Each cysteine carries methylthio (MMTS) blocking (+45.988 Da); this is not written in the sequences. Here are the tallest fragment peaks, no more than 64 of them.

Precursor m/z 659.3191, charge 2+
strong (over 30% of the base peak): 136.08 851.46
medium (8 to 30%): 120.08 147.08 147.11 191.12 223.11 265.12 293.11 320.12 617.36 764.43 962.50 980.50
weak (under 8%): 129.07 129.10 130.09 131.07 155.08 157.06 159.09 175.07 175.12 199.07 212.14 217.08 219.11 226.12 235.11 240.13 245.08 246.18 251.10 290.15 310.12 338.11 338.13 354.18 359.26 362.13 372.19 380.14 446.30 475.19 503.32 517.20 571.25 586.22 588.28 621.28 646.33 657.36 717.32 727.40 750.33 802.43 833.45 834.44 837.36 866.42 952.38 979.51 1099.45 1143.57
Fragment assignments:
immonium F 120.08
y1-H2O 129.10
y1-NH3 130.09
immonium Y 136.08
a2 147.08
y1 147.11
b2-H2O 157.06
b2 175.07
internal-ES-H2O 199.07
internal-ES 217.08
internal-SY-CO 223.11
internal-SF 235.11
y2 246.18
internal-SY 251.10
internal-YE-CO 265.12
internal-YE 293.11
b3-H2O 320.12
b3 338.13
y3 359.26
internal-SYE-H2O 362.13
internal-NGSL 372.19
internal-SYE 380.14
y4 446.30
y5 503.32
y6 617.36
y7 764.43
y8-H2O 833.45
y8-NH3 834.44
y8 851.46
y9-H2O 962.50
y9 980.50
y10 1143.57
Possible identities:
1) SSYESFNGSLVK - confident
Mods: none; Calculated mass: 1316.6248 Da; Error: -0.9 ppm; Backbone bonds with an ion: 10 of 11; Protein's organism: Marchantia polymorpha; Neutral mass: 1316.624 Da; Stretches of unproven order: none

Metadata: The material is from Marchantia polymorpha. Digestion: trypsin. Spectra were recorded on Orbitrap Exploris 480 using HCD fragmentation.